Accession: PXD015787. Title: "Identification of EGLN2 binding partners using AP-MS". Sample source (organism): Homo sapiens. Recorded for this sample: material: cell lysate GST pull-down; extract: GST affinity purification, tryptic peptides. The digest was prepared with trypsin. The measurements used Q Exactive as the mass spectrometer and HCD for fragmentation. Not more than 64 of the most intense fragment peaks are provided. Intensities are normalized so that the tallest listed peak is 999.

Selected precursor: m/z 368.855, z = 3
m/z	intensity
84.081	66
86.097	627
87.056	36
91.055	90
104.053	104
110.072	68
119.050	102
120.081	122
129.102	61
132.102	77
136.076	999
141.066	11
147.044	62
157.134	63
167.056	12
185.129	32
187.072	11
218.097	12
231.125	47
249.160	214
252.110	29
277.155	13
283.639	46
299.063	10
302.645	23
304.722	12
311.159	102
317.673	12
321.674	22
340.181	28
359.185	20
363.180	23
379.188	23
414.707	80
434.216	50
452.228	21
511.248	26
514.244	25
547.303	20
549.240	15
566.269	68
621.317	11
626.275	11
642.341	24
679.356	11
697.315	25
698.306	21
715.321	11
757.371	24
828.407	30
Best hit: YIADKHNML
Assignment confidence: 75%
Other possibilities: something unlisted, 25%
Fragment assignments: K-NH3 immonium 84.081 | L/I immonium 86.097 | N immonium 87.056 | M immonium 104.053 | H immonium 110.072 | y1 132.102 | Y immonium 136.076 | internal IA-CO 157.134 | internal IA 185.129 | internal AD 187.072 | a2 249.160 | internal HN 252.110 | b2 277.155 | y5++ 321.674 | precursor-NH3+++ 363.180 | y6++ 379.188 | y7++ 414.707 | internal ADKH 452.228 | internal KHNM 511.248 | y4 514.244 | y5 642.341 | y6 757.371 | y7 828.407